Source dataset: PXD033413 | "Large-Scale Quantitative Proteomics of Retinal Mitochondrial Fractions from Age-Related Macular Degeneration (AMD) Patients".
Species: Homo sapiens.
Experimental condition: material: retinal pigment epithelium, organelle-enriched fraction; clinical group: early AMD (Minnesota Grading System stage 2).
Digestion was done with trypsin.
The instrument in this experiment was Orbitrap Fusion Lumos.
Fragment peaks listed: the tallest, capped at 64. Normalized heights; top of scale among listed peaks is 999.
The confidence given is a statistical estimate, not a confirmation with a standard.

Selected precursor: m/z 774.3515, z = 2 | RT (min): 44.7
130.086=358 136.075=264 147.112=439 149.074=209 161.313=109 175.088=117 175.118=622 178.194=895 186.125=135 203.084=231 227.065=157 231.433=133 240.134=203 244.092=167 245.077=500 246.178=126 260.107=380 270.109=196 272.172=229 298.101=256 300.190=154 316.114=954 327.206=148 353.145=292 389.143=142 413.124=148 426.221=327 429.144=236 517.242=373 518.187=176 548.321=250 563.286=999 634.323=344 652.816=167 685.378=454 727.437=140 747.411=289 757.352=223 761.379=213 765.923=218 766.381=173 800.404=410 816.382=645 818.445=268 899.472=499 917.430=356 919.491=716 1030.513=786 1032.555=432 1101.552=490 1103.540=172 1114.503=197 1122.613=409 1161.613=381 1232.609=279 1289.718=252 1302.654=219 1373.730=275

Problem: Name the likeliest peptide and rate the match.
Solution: {"EDAMAMVDHC(cam)LKK": "firm"}

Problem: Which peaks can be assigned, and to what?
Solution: 316.114: b3 | 1030.513: y8 | 245.077: b2 | 899.472: y7 | 1101.552: y9 | 685.378: y5 | 147.112: y1 | 800.404: y6 | 130.086: y1-NH3 | 1232.609: y10 | 298.101: b3-H2O | 548.321: y4 | 429.144: b4-H2O | 518.187: b5 | 227.065: b2-H2O | 413.124: int. DHC(cam)
Further peaks fit a co-eluting peptide: MQKEITALAPSTMK, 2+, precursor 774.91. Ions: 260.107: b2 | 517.242: b4 | 563.286: y5 | 634.323: y6 | 818.445: y8 | 919.491: y9 | 1161.613: y11